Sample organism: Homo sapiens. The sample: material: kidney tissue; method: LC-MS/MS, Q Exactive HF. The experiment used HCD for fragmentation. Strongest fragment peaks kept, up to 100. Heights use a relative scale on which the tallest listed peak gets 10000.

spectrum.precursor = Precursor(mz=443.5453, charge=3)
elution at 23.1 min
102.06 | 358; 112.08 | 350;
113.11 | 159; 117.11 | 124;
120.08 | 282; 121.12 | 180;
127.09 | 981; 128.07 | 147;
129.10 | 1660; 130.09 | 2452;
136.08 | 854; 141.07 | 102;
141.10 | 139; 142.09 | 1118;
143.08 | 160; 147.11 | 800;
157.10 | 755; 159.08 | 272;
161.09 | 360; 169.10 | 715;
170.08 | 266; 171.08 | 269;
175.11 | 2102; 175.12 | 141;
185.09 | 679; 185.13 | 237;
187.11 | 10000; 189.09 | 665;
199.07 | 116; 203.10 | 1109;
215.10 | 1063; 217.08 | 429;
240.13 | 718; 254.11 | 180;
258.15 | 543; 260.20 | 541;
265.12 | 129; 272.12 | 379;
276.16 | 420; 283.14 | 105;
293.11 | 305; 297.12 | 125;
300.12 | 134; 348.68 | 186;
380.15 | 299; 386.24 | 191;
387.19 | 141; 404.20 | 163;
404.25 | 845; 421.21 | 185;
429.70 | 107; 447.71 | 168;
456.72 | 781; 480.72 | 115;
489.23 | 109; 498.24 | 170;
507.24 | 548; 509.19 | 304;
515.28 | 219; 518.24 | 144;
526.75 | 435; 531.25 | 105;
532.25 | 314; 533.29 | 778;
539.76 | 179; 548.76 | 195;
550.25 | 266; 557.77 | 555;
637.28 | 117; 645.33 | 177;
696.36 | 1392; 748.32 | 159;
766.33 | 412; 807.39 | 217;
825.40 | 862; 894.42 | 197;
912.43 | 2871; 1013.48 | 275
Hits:
- DVTTSEYEKEK	0.99
Mods: none
Explained intensity: 77%
Bonds covered: 9 of 10
Protein: 60 kDa heat shock protein, mitochondrial (HSPD1, P10809)
Taxon: Homo sapiens
Order not fixed by the main ion series: D1-V2
Identified fragments: 102.06 = E immonium, 129.10 = y1-H2O, 130.09 = y1-NH3, 136.08 = Y immonium, 147.11 = y1, 161.09 = int. TS-CO, 171.08 = int. TS-H2O, 175.11 = int. TT-CO, 185.09 = int. TT-H2O, 187.11 = a2, 189.09 = int. TS, 199.07 = int. SE-H2O, 203.10 = int. TT, 215.10 = b2, 217.08 = int. SE, 258.15 = y2-H2O, 265.12 = int. EY-CO, 276.16 = y2, 293.11 = int. EY, 348.68 = y5++, 380.15 = int. SEY, 386.24 = y3-H2O, 387.19 = int. EKE, 404.20 = y6-H2O++, 404.25 = y3, 421.21 = int. YEK, 447.71 = y7-H2O++, 456.72 = y7++, 498.24 = y8-H2O++, 507.24 = y8++, 509.19 = int. SEYE, 515.28 = y4-H2O, 518.24 = b9-H2O++, 533.29 = y4, 548.76 = y9-H2O++, 550.25 = int. EYEK, 557.77 = y9++, 696.36 = y5, 807.39 = y6-H2O, 825.40 = y6, 894.42 = y7-H2O, 912.43 = y7, 1013.48 = y8